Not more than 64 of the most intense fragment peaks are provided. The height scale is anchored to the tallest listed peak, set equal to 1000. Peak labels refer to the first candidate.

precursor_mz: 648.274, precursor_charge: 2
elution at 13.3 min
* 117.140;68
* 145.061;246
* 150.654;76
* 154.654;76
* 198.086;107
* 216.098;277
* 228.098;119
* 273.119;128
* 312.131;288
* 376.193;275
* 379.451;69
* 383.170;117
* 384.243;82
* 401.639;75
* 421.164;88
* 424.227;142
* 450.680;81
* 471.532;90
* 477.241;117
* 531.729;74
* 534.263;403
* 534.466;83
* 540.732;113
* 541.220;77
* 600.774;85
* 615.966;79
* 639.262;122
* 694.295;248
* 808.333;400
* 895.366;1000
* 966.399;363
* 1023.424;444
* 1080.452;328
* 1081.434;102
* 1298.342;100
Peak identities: 376.193 [y4+], 477.241 [y5+ +T], 534.263 [y6+ +G], 694.295 [y7+ +C(+57.02)], 808.333 [y8+ +N], 895.366 [y9+ +S], 966.399 [y10+ +A], 1023.424 [y11+ +G], 1080.452 [y12+ +G], 540.732 [y12++], 145.061 [b2+ +SG], 216.098 [b3+ +A], 273.119 [b4+ +G], 531.729 [y12-H2O++], 198.086 [b3-H2O+], 312.131 [b5-H2O+], 383.170 [b6-H2O+], 639.262 [prec-H2O++]
Ranked matches:
#1 SGAGGASNC(+57.02)GTGSGR | 99%
Molecular formula: C46H78N20O22S | Calculated mass: 1294.5320 Da | Intensity explained: 77% | Bond coverage: 10 of 14 | Observed mass: 1294.533 Da

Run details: In terms of species, the sample is from Homo sapiens. Conditions of this sample: material: colorectal tissue, microdissected cells (FFPE); clinical group: adenoma. Fragmented by HCD.